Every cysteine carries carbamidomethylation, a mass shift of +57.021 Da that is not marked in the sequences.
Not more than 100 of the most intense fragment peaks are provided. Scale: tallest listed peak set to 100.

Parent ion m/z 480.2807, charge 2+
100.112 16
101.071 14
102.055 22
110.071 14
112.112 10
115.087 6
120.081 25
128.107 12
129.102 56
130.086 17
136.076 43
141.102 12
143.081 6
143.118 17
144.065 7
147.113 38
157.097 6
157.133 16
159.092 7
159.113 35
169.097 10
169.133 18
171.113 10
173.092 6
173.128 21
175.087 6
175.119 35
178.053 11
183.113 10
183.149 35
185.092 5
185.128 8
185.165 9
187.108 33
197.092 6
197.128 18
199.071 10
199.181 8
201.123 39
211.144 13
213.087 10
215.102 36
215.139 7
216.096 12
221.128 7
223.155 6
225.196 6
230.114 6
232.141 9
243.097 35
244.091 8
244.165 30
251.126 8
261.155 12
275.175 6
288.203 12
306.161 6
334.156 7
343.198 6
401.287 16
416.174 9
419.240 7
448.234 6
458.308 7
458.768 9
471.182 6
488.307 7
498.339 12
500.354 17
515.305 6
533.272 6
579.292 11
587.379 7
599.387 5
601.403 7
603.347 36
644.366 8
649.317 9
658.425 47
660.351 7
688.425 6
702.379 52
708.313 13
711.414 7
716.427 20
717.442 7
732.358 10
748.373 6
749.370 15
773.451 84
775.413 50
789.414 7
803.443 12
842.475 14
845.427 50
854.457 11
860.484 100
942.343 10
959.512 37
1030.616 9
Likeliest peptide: VSDGTVLLR [99%]
Elemental formula: C41H74N12O14 | Precursor error: +2.2 ppm | Share of listed intensity explained: 24% | Cleavages seen: 8 of 8 | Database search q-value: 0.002 | Precursor neutral mass: 958.547 Da
Assigned peaks: y1 (175.119), y2 (288.203), y3 (401.287), y4 (500.354), y5 (601.403), y6 (658.425), y7 (773.451), y8 (860.484), b2 (187.108), y8-H2O (842.475), b2-H2O (169.097), a2 (159.113)

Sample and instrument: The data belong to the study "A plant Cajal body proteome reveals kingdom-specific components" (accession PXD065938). Species sampled: Nicotiana benthamiana. Conditions of this sample: material: leaf nuclear fractions and isolated Cajal bodies; extract: fluorescence-activated sorted nuclei and particles, crosslink reversed; method: label-free, Orbitrap Exploris 480, top20 HCD; pooled peak list. The digesting enzyme was trypsin. Fragment m/z values are singly charged equivalents where a charge could be assigned, and as recorded otherwise.